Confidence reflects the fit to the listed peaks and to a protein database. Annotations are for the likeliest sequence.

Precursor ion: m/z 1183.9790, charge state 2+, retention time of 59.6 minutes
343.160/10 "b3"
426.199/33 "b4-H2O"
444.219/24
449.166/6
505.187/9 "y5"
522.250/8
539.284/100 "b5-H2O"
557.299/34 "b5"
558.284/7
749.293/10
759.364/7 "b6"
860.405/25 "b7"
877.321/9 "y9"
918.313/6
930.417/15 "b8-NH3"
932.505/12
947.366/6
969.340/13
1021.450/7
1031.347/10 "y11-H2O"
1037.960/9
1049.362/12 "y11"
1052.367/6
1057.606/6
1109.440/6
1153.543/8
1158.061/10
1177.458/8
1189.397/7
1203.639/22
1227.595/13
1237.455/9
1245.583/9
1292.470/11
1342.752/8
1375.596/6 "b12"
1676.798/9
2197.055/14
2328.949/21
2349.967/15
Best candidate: DNLTLW(+15.99)TSENQGDEGDAGEGEN
ID confidence: 0.40
Other contenders: n/a

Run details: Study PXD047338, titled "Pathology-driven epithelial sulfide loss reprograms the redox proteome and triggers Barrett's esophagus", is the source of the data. Sample from Homo sapiens. Conditions of this sample: material: esophageal biopsy. Proteolytic enzyme: trypsin. The mass spectrometer used for acquisition was timsTOF Pro 2.